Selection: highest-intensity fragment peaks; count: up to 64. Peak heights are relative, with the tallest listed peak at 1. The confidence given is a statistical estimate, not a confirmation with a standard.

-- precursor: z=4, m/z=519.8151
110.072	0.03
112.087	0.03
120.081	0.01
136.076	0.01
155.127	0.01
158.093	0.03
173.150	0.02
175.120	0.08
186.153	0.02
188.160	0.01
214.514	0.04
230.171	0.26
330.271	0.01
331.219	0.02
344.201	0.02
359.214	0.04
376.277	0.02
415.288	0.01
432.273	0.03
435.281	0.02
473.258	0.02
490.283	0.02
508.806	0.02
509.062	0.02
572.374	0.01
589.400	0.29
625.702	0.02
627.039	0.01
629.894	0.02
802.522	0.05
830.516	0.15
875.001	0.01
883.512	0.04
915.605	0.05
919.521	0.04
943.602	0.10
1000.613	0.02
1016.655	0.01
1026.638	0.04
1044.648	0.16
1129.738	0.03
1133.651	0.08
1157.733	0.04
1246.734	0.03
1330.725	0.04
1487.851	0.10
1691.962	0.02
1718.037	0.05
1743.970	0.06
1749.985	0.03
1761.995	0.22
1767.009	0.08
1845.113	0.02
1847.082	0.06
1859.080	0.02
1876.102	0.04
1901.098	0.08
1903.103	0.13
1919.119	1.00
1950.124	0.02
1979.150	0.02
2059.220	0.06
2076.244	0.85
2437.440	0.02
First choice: (+229.16)-ENK(+229.16)ITITNDK(+229.16)GR
Confidence: very strong
Molecular formula: C81[13C]12H161N22[15N]3O27 | Monoisotopic mass: 2075.2307 Da | Precursor error: +0.3 ppm | Share of listed intensity explained: 53% | Bonds covered: 10 of 11 | Precursor neutral mass: 2075.231 Da
Labelled peaks:
Imm-R-NH3: 112.087
y1-NH3+: 158.093
y1+: 175.120
intact tag: 230.171
a1+: 331.219
y4-NH3++: 344.201
b1+: 359.214
b2+: 473.258
y3-NH3+: 572.374
y3+: 589.400
b7++: 629.894
a3+: 802.522
b3+: 830.516
a4+: 915.605
y6+: 919.521
b4+: 943.602
a5+: 1016.655
b5-H2O+: 1026.638
b5+: 1044.648
a6+: 1129.738
y8+: 1133.651
b6+: 1157.733
y9+: 1246.734
b9+: 1487.851
y11+: 1718.037
b10+: 1845.113
p+: 2076.244

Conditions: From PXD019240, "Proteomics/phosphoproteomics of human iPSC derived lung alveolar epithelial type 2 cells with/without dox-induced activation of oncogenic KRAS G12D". The sample is from Homo sapiens. Experimental condition: strain: iPSC line with NKX2-1 GFP and SFTPC tdTomato reporters; material: iPSC-derived alveolar epithelial type 2 cells; genotype: doxycycline-inducible KRAS G12D in AAVS1; extract: whole proteome; tmt mix: doxycycline vs vehicle. Enzymatic digestion was performed using trypsin. Acquisition instrument: Q Exactive HF-X. Fragments with a clear isotope pattern were recalculated as singly charged ions.